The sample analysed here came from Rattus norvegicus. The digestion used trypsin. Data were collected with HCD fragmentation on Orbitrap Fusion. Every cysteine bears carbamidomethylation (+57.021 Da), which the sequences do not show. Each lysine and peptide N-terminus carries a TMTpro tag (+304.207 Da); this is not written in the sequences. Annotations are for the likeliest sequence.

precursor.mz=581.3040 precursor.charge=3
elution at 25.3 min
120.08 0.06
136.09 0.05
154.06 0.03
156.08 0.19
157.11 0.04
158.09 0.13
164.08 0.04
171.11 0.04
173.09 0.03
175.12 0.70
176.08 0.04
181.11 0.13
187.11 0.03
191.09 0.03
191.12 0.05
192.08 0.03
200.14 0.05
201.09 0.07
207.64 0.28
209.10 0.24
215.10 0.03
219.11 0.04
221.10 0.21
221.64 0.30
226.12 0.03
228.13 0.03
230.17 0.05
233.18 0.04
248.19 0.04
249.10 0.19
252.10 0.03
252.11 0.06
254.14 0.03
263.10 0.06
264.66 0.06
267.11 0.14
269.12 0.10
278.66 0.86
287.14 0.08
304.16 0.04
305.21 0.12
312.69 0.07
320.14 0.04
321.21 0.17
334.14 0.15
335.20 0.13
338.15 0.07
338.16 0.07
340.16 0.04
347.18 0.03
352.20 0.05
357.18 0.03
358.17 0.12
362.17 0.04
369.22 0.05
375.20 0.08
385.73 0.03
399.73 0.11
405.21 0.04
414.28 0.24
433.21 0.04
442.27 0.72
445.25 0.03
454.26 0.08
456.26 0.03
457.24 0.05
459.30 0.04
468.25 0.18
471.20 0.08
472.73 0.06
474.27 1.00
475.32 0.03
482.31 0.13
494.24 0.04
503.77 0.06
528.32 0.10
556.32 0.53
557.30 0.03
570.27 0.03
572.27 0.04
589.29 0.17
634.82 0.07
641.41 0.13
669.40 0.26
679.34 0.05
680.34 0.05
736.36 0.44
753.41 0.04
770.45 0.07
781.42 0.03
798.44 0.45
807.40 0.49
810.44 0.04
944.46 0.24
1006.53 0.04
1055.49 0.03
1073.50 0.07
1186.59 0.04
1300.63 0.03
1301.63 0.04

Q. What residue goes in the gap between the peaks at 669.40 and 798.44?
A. Observed difference: 129.04. Matching residue: glutamate (E). Residue mass: 129.04.

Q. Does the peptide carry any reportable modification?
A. None to report.

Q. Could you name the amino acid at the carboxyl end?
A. Arginine, symbol R.

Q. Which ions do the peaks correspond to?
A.
mz,ion
175.12,y1
304.16,y2
375.20,y3
474.27,y4
589.29,y5
736.36,y6
807.40,y7
944.46,y8
472.73,y8++
1073.50,y9
1186.59,y10
1300.63,y11
442.27,b1
221.64,b1++
556.32,b2
278.66,b2++
669.40,b3
335.20,b3++
798.44,b4
399.73,b4++
468.25,b5++
503.77,b6++
634.82,b8++
157.11,y1-H2O
158.09,y1-NH3
287.14,y2-NH3
358.17,y3-NH3
456.26,y4-H2O
457.24,y4-NH3
572.27,y5-NH3
1055.49,y9-H2O
781.42,b4-NH3
414.28,a1
528.32,a2
641.41,a3
770.45,a4
171.11,VA internal
173.09,AE-CO internal
181.11,HA-CO internal
187.11,DV-CO internal
191.12,AF-CO internal
200.14,NL-CO internal
201.09,AE internal
209.10,HA internal
215.10,DV internal
219.11,AF internal
228.13,NL internal
249.10,EH-H2O internal
263.10,FD internal
267.11,EH internal
320.14,EHA-H2O internal
334.14,AFD internal
338.15,EHA internal
357.18,NLE internal
362.17,FDV internal
433.21,AFDV internal
471.20,HAFD internal
494.24,NLEH internal
120.08,imm F
305.21,tag ion
1301.63,y11 13C

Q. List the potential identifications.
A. HNLEHAFDVAER (very high)